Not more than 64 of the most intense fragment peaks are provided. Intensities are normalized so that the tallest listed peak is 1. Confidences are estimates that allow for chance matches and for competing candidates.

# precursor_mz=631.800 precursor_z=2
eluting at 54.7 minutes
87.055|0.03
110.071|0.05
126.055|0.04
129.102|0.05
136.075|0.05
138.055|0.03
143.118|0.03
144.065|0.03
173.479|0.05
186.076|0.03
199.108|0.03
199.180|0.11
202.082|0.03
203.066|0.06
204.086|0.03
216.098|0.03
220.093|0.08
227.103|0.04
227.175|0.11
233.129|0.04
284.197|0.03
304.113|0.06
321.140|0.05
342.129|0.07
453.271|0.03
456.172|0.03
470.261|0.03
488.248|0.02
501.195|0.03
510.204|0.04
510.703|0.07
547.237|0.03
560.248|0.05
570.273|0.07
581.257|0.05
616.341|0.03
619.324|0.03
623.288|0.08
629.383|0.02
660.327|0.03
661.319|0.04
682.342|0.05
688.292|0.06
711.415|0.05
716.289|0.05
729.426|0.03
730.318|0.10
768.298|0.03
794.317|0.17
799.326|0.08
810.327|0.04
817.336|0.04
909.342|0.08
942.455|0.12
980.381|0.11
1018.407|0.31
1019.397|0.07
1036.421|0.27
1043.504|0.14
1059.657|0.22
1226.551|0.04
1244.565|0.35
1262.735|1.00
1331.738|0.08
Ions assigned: 220.093 y_2 +NS, 321.140 y_3 +T, 581.257 y_5 +PY, 810.327 y_8 +DGG, 1036.421 y_10 +PE, 227.175 b_2 +IL, 453.271 b_4 +PE, 682.342 b_7 +DGG, 942.455 b_9 +PY, 1043.504 b_10 +T, 202.082 y_2-H2O, 203.066 y_2-NH3, 304.113 y_3-NH3, 1018.407 y_10-H2O, 1019.397 y_10-NH3, 199.180 a_2, 623.288 parent-NH3^2, 342.129 int(PED), 456.172 int(PEDGG), 87.055 immonium N, 136.075 immonium Y
Candidate: ILPEDGGPYTNS
Assignment confidence: 0.90
Chemical formula: C55H83N13O21 | Bonds covered: 5 of 11 | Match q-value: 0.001 | Protein match: Transmembrane protein 132B (TMEM132B, Q14DG7) | Order not fixed by the main ion series: P3-E4, D5-G7, P8-Y9, N11-S12

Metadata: Organism(s): Homo sapiens. Sample details: run type: fraction series; strain: SK-N-MC expressing HLA-A*02:01; material: cells; health: Ewing sarcoma; treatment: untreated; extract: HLA class I peptides (bb7.2 immunoprecipitation); fraction: 3. Which protease was used? None; the peptides were measured undigested. Acquired on Orbitrap Fusion.